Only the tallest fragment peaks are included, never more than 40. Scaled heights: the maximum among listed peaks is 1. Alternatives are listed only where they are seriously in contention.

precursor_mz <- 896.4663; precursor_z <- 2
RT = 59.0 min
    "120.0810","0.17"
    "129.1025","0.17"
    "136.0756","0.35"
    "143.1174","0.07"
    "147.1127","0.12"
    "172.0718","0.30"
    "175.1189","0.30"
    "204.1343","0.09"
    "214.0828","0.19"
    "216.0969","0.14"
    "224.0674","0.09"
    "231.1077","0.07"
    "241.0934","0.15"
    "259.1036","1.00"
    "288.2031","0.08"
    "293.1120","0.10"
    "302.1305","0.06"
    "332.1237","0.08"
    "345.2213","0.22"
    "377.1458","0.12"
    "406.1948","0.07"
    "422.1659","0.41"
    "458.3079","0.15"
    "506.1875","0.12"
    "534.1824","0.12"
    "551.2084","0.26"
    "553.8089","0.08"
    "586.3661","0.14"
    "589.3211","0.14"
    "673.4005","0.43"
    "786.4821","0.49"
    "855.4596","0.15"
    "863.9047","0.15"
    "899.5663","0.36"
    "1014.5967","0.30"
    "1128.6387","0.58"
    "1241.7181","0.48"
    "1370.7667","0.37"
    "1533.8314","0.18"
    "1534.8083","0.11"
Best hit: [+57.0215]-SNYELNDILSQLGIR - more likely than not, 70%; other - less likely, 30%
What each peak is: imm. Y 136.0756; y(1) 175.1189; SQ internal 216.0969; a(2) 231.1077; b(2)-H2O 241.0934; b(2) 259.1036; y(2) 288.2031; YE internal 293.1120; y(3) 345.2213; YEL internal 406.1948; b(3) 422.1659; y(4) 458.3079; b(4)-NH3 534.1824; b(4) 551.2084; y(5) 586.3661; y(6) 673.4005; y(7) 786.4821; y(8) 899.5663; y(9) 1014.5967; y(10) 1128.6387; y(11) 1241.7181; y(12) 1370.7667; y(13) 1533.8314

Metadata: Protease for the digest: trypsin. Acquisition: HCD on Q Exactive HF.